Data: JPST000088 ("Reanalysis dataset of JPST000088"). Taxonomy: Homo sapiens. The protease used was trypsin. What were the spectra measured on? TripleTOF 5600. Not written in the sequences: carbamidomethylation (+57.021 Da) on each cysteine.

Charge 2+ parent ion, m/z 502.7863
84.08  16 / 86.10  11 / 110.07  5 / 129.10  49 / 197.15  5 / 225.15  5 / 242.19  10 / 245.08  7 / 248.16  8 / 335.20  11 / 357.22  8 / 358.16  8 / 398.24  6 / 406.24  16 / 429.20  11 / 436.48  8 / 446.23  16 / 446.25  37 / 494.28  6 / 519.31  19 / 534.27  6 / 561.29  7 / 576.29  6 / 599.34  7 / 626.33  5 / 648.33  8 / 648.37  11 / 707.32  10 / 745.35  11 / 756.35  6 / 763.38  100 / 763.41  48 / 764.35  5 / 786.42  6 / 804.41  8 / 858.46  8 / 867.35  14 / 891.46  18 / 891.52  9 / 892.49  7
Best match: LKDELASTK
ID confidence: 99%
Could also be: n/a
Modifications: none
Formula: C43H77N11O16
Precursor error: +3.1 ppm
Matched intensity: 63%
Cleavages seen: 8 of 8
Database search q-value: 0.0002
Peak identities:
84.08  16 [imm K-NH3] / 86.10  11 [imm L/I] / 110.07  5 [unknown] / 129.10  49 [y(1)-H2O] / 197.15  5 [unknown] / 225.15  5 [unknown] / 242.19  10 [b(2)] / 245.08  7 [internal DE] / 248.16  8 [y(2)] / 335.20  11 [y(3)] / 357.22  8 [b(3)] / 358.16  8 [unknown] / 398.24  6 [unknown] / 406.24  16 [y(4)] / 429.20  11 [internal DELA] / 436.48  8 [unknown] / 446.23  16 [unknown] / 446.25  37 [y(8)^2+] / 494.28  6 [parent-NH3^2+] / 519.31  19 [y(5)] / 534.27  6 [unknown] / 561.29  7 [unknown] / 576.29  6 [unknown] / 599.34  7 [b(5)] / 626.33  5 [unknown] / 648.33  8 [unknown] / 648.37  11 [y(6)] / 707.32  10 [unknown] / 745.35  11 [unknown] / 756.35  6 [unknown] / 763.38  100 [y(7)] / 763.41  48 [unknown] / 764.35  5 [unknown] / 786.42  6 [unknown] / 804.41  8 [unknown] / 858.46  8 [b(8)] / 867.35  14 [unknown] / 891.46  18 [y(8)] / 891.52  9 [unknown] / 892.49  7 [unknown]